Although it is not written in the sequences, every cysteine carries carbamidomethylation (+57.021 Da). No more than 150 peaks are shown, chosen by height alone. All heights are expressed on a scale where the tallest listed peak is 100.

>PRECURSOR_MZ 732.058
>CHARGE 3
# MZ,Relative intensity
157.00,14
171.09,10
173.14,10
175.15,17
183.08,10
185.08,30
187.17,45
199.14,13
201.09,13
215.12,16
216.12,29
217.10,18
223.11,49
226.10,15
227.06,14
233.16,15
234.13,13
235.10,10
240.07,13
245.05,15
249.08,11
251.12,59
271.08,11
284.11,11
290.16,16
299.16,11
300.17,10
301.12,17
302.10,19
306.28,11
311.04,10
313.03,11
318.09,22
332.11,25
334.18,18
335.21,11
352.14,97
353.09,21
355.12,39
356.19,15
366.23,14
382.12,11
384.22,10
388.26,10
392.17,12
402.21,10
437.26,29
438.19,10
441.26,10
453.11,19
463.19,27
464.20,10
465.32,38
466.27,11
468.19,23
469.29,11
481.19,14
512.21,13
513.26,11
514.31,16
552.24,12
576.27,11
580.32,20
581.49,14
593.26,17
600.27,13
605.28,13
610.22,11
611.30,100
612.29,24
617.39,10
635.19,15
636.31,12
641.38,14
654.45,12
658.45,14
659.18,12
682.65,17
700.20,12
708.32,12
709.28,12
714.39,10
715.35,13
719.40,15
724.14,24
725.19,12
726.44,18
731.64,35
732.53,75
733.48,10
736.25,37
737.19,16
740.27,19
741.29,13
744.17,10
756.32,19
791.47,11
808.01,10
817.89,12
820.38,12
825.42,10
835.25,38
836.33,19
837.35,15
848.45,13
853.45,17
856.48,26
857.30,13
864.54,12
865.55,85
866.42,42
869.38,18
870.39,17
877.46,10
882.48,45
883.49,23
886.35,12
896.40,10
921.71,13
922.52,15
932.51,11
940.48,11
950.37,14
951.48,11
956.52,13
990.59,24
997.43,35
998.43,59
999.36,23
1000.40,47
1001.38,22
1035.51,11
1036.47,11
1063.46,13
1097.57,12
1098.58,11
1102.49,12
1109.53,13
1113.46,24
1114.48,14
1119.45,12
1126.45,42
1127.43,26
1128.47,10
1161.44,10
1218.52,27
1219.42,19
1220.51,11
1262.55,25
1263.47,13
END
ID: TIHLPEQLK[+8.0142]EDGTLPTNNR[+10.0083] (very high, 99%)
Modified residues: a heavy SILAC label on K9 and a heavy SILAC label on R19; Chemical formula: C81[13C]12H154N22[15N]6O32; Monoisotopic mass: 2193.1509 Da; Matched intensity: 28%; From protein: Testis-expressed protein 10 (TEX10, Q9NXF1); Species: Homo sapiens; Residues the ladder does not order: T1-I2, P5-L8, T16-N17
Assigned peaks:
* 611.30 = y5
* 352.14 = b3
* 865.55 = y15++
* 187.17 = a2
* 882.48 = y8
* 1126.45 = y10
* 465.32 = b4
* 736.25 = b13++
* 997.43 = y9
* 185.08 = y1
* 1127.43 = y10 iso1
* 1262.55 = y11
* 990.59 = y17++
* 612.29 = y5 iso1
* 883.49 = y8 iso1
* 353.09 = b3 iso1
* 334.18 = b3-H2O
* 593.26 = y5-H2O
* 514.31 = y4
* 215.12 = b2
* 1263.47 = y11 iso1
* 932.51 = b8
* 466.27 = b4 iso1
* 299.16 = y2
* 825.42 = y7

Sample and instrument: Organism(s): Homo sapiens. Data were collected on Orbitrap Fusion. Fragment m/z values are accurate only to about 0.5.